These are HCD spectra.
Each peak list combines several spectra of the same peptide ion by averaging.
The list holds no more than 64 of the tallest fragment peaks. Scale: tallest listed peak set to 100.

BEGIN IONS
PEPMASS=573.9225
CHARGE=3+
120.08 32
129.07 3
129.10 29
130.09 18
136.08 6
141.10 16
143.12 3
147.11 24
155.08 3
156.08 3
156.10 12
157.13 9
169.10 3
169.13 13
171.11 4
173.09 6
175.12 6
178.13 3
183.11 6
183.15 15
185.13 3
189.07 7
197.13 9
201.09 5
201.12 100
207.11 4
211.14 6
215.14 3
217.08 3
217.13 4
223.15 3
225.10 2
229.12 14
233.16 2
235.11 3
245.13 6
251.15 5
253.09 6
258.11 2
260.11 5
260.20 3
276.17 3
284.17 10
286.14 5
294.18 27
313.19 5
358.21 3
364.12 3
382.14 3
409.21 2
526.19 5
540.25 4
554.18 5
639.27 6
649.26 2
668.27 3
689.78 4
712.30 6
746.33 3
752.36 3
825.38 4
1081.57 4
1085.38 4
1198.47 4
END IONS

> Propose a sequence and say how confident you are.
DILGDEDHLGDMDFK
Match probability: 0.99

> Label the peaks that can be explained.
imm F: 120.08
y1-18: 129.10
y1-17: 130.09
LG-28 internal: 143.12
y1: 147.11
LG internal: 171.11
a2: 201.12
HL-28 internal: 223.15
DH-28 internal: 225.10
b2: 229.12
HL internal: 251.15
DH internal: 253.09
y2-18: 276.17
LGD internal: 286.14
y2: 294.18
EDH-18 internal: 364.12
EDH internal: 382.14
y3: 409.21
y4: 540.25
y12(2+): 689.78
y6: 712.30
y13(2+): 746.33
y7: 825.38